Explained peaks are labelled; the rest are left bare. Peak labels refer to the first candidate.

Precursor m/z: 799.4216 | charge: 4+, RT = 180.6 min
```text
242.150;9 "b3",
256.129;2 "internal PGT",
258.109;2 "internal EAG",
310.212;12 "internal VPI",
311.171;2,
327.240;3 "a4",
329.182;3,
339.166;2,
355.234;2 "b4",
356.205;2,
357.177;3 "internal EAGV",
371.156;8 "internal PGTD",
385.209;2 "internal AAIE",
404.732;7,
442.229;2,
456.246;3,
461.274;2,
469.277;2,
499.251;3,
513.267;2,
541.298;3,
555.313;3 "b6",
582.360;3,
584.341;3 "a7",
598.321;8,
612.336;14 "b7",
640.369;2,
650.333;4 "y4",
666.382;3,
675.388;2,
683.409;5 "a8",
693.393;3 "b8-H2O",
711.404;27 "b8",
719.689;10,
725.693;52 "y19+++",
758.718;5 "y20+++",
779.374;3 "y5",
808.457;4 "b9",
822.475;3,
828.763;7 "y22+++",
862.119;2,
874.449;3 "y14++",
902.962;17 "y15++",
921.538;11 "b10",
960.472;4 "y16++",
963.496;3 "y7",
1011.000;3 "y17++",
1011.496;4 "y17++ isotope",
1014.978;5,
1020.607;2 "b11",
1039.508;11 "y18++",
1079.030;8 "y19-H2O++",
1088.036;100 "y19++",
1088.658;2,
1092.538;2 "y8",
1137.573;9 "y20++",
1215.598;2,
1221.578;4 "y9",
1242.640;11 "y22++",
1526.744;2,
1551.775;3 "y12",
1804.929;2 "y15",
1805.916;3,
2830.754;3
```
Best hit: VAAIEAGVPIVPGTDGPVTTKEEALEFC[+125.0477]KK - 99%
Modified residues: N-ethylmaleimide on C28; Formula: C143H232N34O46S; Calculated monoisotopic mass: 3193.6581 Da; Mass error: -0.2 ppm; Bond coverage: 19 of 29; From protein: Pyruvate carboxylase (Pcb, Q0E9E2); Position in protein: 159-188; Organism: Drosophila melanogaster; Order not fixed by the main ion series: V1-A3, E5-A6, P17-V18, T19-K21, A24-L25, F27-K30

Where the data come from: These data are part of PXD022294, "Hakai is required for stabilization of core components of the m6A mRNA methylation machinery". Material from Drosophila melanogaster was analysed. Conditions of this sample: strain: S2R+; material: cells; genotype: control knockdown (lacZ dsRNA). Protease: trypsin. Note that the data were acquired on Q Exactive Plus with HCD fragmentation.